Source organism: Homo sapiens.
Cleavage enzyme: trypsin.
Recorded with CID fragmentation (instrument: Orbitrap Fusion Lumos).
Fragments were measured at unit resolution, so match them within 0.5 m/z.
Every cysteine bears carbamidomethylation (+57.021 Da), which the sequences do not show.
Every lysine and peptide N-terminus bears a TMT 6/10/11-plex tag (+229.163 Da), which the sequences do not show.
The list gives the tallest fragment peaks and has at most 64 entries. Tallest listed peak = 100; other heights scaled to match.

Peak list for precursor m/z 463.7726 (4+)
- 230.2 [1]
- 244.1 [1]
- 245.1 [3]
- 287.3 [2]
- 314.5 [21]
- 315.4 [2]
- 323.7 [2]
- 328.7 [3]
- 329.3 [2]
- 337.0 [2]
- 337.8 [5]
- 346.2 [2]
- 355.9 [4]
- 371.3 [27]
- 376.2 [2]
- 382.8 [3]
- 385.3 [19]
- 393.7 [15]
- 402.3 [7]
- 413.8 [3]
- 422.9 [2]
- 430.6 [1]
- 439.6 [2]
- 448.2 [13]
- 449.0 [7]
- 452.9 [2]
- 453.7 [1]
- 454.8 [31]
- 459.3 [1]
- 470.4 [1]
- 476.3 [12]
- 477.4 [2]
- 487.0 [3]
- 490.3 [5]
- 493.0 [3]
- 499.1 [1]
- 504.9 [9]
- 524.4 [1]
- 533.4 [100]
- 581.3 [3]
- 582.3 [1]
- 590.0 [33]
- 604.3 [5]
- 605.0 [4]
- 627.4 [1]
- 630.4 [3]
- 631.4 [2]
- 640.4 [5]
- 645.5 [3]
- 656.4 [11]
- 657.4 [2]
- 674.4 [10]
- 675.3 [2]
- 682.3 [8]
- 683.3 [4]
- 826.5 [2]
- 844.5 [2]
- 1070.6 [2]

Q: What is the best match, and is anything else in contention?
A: VFPTLGIMHHNK - 99%

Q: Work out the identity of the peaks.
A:
| m/z | ion |
|---|---|
| 314.5 | y3(2+) |
| 337.0 | y6(3+) |
| 376.2 | y1 |
| 382.8 | y4(2+) |
| 393.7 | y8(3+) |
| 413.8 | b6-18(2+) |
| 422.9 | b6(2+) |
| 448.2 | a2 or y5(2+) |
| 454.8 | b10(3+) |
| 476.3 | b2 |
| 477.4 | b2 13C |
| 490.3 | y2 |
| 504.9 | y6(2+) |
| 533.4 | y7(2+) |
| 590.0 | y8(2+) |
| 640.4 | y9(2+) |
| 656.4 | b4-18 |
| 657.4 | b4-18 13C |
| 674.4 | b4 |
| 675.3 | b4 13C |
| 682.3 | b10(2+) |